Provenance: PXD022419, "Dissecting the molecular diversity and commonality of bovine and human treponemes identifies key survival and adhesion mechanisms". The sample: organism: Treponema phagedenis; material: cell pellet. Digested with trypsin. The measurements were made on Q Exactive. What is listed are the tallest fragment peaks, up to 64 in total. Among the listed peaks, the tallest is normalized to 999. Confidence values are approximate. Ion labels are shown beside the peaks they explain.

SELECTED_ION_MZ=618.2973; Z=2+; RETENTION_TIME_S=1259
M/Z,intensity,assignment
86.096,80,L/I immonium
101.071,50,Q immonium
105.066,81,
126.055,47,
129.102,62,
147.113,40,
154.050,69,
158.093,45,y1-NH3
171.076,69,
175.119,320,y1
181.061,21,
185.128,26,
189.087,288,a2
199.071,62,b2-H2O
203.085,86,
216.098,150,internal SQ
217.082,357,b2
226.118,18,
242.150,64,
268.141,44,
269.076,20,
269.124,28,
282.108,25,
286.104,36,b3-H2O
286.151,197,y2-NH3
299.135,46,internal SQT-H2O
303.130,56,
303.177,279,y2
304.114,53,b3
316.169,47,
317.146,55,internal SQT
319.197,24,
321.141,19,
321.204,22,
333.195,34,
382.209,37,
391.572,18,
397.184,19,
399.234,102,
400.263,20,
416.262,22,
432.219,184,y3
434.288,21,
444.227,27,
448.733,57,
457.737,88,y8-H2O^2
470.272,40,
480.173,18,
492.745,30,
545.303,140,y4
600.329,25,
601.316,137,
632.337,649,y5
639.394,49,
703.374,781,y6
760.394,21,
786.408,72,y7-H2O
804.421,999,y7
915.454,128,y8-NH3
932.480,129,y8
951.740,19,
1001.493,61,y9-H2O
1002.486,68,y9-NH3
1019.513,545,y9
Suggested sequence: SESQTASIEQR - firm
PTMs: none
Error: +0.9 ppm
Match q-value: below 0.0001
Neutral mass: 1234.580 Da
Order not shown by the fragments: S1-E2